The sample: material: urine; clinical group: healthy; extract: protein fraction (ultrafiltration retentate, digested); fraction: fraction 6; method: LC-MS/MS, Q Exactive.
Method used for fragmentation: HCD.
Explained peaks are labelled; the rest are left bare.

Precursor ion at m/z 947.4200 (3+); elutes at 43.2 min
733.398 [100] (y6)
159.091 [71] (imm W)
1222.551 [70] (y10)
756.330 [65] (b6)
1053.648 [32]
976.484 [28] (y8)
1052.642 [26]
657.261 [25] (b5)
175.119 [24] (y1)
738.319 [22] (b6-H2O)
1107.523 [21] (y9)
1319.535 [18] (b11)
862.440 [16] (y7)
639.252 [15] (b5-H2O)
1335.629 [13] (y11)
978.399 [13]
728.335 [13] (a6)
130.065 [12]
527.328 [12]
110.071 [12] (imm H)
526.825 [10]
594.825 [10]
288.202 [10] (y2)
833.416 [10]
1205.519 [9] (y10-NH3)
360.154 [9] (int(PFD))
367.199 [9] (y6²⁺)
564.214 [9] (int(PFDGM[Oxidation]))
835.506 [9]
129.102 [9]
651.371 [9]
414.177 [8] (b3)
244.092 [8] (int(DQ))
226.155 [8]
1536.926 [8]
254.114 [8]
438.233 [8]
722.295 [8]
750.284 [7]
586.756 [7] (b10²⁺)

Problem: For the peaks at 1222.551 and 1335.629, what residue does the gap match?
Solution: Observed 113.078, residue mass 113.084, matched to leucine or isoleucine (L/I).

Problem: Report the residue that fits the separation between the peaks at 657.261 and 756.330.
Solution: Between the peaks lies a gap of 99.069, matching valine (V), for which the residue mass is 99.068.

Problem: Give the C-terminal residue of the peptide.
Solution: The residue is arginine (R).

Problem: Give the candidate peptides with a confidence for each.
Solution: EFHDQVPFDGM[Oxidation]WIDMNEPSNFIR (0.99)

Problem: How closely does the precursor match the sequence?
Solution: The theoretical m/z is 947.4196, which gives an error of +0.4 ppm.

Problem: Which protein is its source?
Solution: Lysosomal alpha-glucosidase (GAA, P10253), residues 505 to 527.

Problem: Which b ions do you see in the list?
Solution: b3, b5, b6, b10 and b11.